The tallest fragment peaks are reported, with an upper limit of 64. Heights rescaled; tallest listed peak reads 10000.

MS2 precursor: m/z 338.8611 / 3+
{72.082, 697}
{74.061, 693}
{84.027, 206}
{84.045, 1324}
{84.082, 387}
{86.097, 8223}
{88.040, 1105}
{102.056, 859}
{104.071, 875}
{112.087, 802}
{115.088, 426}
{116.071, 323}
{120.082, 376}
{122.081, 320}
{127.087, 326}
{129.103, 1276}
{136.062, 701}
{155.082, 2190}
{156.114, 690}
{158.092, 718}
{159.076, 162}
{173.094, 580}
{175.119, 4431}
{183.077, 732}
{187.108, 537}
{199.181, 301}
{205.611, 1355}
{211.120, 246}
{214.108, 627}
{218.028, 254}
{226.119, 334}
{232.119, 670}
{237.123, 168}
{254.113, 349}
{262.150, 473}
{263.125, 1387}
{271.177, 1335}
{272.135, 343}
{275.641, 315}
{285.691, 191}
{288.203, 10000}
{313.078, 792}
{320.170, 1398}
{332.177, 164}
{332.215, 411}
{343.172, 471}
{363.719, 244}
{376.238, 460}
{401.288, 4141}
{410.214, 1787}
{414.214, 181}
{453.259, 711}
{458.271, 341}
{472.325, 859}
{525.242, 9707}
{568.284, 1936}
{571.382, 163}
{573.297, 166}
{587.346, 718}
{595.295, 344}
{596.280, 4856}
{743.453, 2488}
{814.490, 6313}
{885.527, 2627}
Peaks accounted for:
84.045  Imm-E-H2O
86.097  Imm-L/I
88.040  Imm-D
102.056  a1
112.087  Imm-R-NH3
158.092  y1-NH3
173.094  a2
175.119  y1
183.077  b2-H2O
205.611  b4-H2O++
254.113  b3-H2O
263.125  b5-H2O++
271.177  y2-NH3
272.135  internal RD
288.203  y2
343.172  internal ARD
363.719  y6-NH3++
401.288  y3
410.214  b4-H2O
472.325  y4
525.242  b5-H2O
587.346  y5
596.280  b6-H2O
743.453  y6
814.490  y7
885.527  y8
Peptide matches:
#1 EAARDAILR	confident
Mods: none; Formula: C42H75N15O14; Share of listed intensity explained: 76%; Bonds covered: 8 of 8; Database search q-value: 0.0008; Protein: Vigilin (HDLBP, Q00341); Protein positions: 1111-1119; Neutral mass: 1013.561 Da; Residues the ladder does not order: none

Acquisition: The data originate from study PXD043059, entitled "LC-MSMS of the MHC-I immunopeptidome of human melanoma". The origin of the sample is Homo sapiens. Recorded for this sample: extract: MHC class I immunoprecipitated peptides. A protease was not used on the sample before the peptides were measured. Which instrument? orbitrap.